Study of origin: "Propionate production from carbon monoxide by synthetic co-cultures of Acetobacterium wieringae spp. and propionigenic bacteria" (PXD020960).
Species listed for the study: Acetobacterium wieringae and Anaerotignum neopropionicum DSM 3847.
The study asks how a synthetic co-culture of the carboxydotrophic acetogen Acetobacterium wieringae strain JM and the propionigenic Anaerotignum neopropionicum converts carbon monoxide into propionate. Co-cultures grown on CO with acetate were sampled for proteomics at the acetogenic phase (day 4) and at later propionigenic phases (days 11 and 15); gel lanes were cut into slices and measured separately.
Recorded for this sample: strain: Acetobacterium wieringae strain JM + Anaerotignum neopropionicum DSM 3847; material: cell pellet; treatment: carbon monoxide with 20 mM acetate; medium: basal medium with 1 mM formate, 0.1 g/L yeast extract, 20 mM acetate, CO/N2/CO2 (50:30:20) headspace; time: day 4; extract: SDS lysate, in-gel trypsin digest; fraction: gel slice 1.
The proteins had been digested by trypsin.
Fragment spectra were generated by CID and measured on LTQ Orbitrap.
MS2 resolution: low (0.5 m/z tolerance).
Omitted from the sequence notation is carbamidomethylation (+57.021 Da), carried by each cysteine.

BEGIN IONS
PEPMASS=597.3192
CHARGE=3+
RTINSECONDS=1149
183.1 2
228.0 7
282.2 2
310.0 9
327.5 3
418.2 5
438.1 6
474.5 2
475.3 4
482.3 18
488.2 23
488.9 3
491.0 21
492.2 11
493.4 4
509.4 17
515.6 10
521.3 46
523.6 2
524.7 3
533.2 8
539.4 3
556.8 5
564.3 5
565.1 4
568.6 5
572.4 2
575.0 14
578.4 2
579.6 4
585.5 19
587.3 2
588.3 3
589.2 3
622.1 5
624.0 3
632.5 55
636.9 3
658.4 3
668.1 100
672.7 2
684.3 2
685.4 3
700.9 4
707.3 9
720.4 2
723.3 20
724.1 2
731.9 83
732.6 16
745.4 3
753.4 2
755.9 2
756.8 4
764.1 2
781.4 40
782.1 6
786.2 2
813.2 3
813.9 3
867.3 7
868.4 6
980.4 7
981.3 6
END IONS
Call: EVVQADAQNKANYVLK
Chance of being right: 0.99
Formula: C78H128N22O26
Calculated monoisotopic mass: 1788.9370 Da
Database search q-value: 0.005
Protein: Clostridial hydrophobic W (FXB42_07820, A0A5D0WNU2)
Species: Acetobacterium wieringae
Stretches of unproven order: E1-V2, N9-K10, A11-K16
Identified fragments: 668.1: y12(2+), 731.9: y13(2+), 632.5: y11(2+), 521.3: y14(3+), 781.4: y14(2+), 723.3: y13-18(2+) or y13-17(2+), 509.4: b5-18, 575.0: y10(2+), 707.3: y6, 533.2: b10-18(2+), 475.3: y8(2+), 539.4: y9(2+)